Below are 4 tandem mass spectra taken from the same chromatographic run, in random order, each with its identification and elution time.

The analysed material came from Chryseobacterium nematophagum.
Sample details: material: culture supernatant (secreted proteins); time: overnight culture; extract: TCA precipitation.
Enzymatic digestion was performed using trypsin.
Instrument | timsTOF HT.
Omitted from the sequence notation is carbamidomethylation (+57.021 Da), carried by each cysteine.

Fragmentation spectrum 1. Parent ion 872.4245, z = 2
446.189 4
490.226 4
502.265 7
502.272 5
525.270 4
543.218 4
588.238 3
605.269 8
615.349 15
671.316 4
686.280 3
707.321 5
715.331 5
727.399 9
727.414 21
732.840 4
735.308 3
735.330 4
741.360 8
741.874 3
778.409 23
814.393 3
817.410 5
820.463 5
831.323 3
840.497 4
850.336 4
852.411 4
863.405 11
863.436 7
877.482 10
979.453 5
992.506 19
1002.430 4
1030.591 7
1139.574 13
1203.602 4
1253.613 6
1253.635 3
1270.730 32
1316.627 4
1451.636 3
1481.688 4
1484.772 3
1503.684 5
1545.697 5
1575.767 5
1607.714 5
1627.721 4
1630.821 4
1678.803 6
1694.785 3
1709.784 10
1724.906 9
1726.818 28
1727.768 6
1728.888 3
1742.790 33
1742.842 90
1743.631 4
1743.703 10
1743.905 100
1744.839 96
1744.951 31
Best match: YVNNNFDVYINGSPK
Conf.: 0.99
Annotation: 502.27 -> y5, 588.24 -> b5-NH3, 605.27 -> b5, 615.35 -> y6, 732.84 -> y13-NH3(2+), 735.31 -> b6-NH3, 741.36 -> y13(2+), 778.41 -> y7, 850.34 -> b7-NH3, 863.41 -> parent-H2O(2+), 877.48 -> y8, 992.51 -> y9, 1139.57 -> y10, 1253.61 -> y11, 1481.69 -> y13
RT: 39.7 min

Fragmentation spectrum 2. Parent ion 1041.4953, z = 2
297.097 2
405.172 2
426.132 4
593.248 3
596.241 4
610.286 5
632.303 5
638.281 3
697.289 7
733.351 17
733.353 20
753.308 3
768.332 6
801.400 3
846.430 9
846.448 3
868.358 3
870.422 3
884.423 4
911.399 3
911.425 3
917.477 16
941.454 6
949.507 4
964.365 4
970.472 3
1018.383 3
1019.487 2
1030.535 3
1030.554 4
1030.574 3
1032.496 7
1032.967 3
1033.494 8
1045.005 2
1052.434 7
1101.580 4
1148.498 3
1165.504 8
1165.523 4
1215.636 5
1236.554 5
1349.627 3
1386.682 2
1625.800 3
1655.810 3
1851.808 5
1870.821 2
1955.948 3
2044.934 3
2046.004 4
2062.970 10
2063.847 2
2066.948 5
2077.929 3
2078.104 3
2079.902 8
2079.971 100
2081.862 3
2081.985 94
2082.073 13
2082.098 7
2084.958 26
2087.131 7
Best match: FFDDLDNNAIAITNIDDR
Conf.: 0.99
Annotation: 405.17 -> y3, 610.29 -> a5, 632.30 -> y5, 638.28 -> b5, 733.35 -> y6, 753.31 -> b6, 846.43 -> y7, 917.48 -> y8, 964.37 -> b8-NH3, 1030.55 -> y9, 1032.50 -> parent-H2O(2+), 1032.97 -> parent-NH3(2+), 1052.43 -> b9, 1101.58 -> y10, 1148.50 -> b10-NH3, 1165.52 -> b10, 1215.64 -> y11, 1236.55 -> b11, 1349.63 -> b12, 1655.81 -> y15-NH3, 2081.99 -> parent
RT: 52.8 min

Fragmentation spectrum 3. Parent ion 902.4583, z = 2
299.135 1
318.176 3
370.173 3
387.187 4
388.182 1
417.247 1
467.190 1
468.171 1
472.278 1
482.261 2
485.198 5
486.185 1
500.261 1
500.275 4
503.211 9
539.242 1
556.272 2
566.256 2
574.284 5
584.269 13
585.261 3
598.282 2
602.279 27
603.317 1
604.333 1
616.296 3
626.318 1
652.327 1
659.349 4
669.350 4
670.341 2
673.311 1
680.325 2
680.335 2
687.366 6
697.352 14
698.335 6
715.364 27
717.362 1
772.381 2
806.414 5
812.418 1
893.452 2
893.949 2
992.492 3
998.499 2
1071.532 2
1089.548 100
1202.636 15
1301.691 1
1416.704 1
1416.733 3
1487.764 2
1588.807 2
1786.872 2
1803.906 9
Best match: SQTADVIPWFNQVGGGK
Conf.: 0.99
Annotation: 299.14 -> b3-H2O, 318.18 -> y4, 370.17 -> b4-H2O, 387.19 -> internal-TADV, 388.18 -> b4, 417.25 -> y5, 485.20 -> b5-H2O, 486.19 -> b5-NH3, 503.21 -> b5, 574.28 -> a6, 584.27 -> b6-H2O, 585.26 -> b6-NH3, 602.28 -> b6, 659.35 -> y7, 673.31 -> internal-PWFNQ, 687.37 -> a7, 697.35 -> b7-H2O, 698.34 -> b7-NH3, 715.36 -> b7, 772.38 -> internal-PWFNQV, 806.41 -> y8, 812.42 -> b8, 893.45 -> parent-H2O(2+), 893.95 -> parent-NH3(2+), 992.49 -> y9, 998.50 -> b9, 1089.55 -> y10, 1202.64 -> y11, 1301.69 -> y12, 1416.73 -> y13, 1487.76 -> y14, 1588.81 -> y15, 1803.91 -> parent
RT: 51.8 min

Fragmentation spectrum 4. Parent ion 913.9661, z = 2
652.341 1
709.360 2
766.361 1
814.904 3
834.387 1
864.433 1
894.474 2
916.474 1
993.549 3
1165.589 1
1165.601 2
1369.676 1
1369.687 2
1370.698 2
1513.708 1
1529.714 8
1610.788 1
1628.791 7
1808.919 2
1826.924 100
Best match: VVVCGFGDVGKGTAASFR
Conf.: 0.99
Annotation: 652.34 -> y6, 709.36 -> y7, 814.90 -> y16(2+), 834.39 -> b8, 864.43 -> y17(2+), 894.47 -> y9, 993.55 -> y10, 1165.60 -> y12, 1369.69 -> y14, 1370.70 -> y14+i, 1529.71 -> y15, 1610.79 -> y16-H2O, 1628.79 -> y16, 1826.92 -> parent
RT: 38.3 min